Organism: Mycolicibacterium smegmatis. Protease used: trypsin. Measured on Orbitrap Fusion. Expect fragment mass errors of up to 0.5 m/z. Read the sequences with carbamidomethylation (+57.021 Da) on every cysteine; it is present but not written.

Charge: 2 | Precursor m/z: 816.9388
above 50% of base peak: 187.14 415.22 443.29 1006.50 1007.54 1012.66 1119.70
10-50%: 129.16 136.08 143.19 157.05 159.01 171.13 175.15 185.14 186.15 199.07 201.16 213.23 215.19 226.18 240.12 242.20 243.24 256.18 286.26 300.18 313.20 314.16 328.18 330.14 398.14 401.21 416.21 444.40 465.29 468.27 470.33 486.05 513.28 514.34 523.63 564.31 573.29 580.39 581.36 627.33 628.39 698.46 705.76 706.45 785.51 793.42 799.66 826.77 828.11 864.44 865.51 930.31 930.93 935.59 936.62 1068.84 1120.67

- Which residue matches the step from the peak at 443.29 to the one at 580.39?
  Gap of 137.10 observed, consistent with residue mass 137.06 for histidine (H).

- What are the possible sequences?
  #1 DALDVLAAANVHPQAK - very high

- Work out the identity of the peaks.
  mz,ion
129.16,y1-H2O
159.01,a2
187.14,b2
201.16,y2-NH3
300.18,b3
328.18,y3-H2O
415.22,b4
416.21,b4 isotope
443.29,y4
444.40,y4 isotope
468.27,y9++
514.34,b5
580.39,y5
627.33,b6
698.46,b7
793.42,y7
864.44,y8
935.59,y9
936.62,y9 isotope
1006.50,y10
1119.70,y11
1120.67,y11 isotope

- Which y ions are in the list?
  y4, y5, y7, y8, y9, y10 and y11.

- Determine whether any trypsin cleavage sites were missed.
  It has none.

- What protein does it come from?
  Polyprenyl synthetase (MSMEG_4240, A0R029), residues 332 to 347 (other genes whose proteins hold it: 1).